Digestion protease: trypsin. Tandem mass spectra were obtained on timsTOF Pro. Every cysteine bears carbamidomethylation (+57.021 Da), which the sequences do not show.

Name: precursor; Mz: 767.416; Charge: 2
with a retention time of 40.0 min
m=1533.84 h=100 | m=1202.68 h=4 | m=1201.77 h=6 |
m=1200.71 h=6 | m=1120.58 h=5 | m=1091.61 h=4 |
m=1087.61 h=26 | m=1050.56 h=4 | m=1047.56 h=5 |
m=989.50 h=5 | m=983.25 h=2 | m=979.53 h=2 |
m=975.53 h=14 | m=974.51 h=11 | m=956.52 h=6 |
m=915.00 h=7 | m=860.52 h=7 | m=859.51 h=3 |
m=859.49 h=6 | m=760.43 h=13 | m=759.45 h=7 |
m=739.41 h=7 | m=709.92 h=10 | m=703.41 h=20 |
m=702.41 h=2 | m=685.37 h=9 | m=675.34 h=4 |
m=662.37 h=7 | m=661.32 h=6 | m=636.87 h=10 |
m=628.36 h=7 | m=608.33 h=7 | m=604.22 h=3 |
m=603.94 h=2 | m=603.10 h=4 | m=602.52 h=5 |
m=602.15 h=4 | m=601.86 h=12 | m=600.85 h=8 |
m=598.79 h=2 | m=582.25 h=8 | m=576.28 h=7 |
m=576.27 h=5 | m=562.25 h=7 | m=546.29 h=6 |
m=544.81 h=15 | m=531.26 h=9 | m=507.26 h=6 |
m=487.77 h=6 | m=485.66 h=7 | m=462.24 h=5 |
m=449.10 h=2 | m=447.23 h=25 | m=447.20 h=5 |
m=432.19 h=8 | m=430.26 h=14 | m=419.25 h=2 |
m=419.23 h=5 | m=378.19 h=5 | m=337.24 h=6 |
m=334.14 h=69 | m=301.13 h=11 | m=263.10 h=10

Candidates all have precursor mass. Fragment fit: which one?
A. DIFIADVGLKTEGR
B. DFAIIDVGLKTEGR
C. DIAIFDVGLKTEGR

B = DFAIIDVGLKTEGR.

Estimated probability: 0.99
Marked peaks: 263.10 [b2]; 334.14 [b3]; 419.23 [a4]; 430.26 [y8(2+)]; 447.23 [b4]; 462.24 [y4]; 487.77 [y9(2+)]; 600.85 [y11(2+)]; 675.34 [b6]; 703.41 [y6]; 709.92 [y13(2+)]; 760.43 [y7]; 859.51 [y8]; 956.52 [y9-H2O]; 974.51 [y9]; 1087.61 [y10]; 1200.71 [y11]; 1533.84 [precursor]